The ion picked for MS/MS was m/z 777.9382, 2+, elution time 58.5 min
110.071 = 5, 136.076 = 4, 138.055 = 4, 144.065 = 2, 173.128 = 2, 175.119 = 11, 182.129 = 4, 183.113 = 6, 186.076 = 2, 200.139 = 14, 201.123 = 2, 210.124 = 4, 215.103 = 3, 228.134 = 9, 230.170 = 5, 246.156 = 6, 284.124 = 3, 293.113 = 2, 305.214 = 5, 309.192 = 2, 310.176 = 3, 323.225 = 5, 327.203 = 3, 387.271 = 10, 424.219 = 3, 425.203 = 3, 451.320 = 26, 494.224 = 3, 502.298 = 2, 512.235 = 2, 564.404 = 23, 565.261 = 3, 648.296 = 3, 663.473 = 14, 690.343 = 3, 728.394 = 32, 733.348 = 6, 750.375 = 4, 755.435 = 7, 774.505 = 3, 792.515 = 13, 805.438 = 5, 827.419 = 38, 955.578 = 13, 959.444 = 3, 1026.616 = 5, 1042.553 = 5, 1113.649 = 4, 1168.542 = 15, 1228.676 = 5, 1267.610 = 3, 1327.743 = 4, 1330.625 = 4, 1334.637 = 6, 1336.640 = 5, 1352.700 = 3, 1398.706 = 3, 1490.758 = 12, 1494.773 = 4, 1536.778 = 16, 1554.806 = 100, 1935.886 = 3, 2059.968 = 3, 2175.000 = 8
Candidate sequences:
#1 QVVDSAYEVIK(+304.21)	high, 99%
Modifications: a TMTpro tag on K11
Formula: C64[13C]7H116N14[15N]2O22
Calculated mass: 1553.8626 Da
Precursor error: -0.5 ppm
Explained intensity: 30%
Observed mass: 1553.862 Da
Order not fixed by the main ion series: Q1-V2
Peak annotations:
451.32: y(1)
564.40: y(2)
663.47: y(3)
792.52: y(4)
955.58: y(5)
1026.62: y(6)
1113.65: y(7)
1228.68: y(8)
1327.74: y(9)
228.13: b(2)
327.20: b(3)
774.51: y(4)-18
210.12: b(2)-18
309.19: b(3)-18
310.18: b(3)-17
424.22: b(4)-18
425.20: b(4)-17
512.24: b(5)-17
200.14: a(2)
136.08: Imm-Y
305.21: whole tag

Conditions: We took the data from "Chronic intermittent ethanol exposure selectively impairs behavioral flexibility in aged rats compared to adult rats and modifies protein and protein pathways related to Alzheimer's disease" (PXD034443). Species: Rattus norvegicus. Recorded for this sample: material: hippocampus; time: young adult (8 weeks old at start); tmt mix: ethanol gavage and water gavage rats; fraction: 14. The proteins had been digested by trypsin. Spectrometer: Q Exactive HF.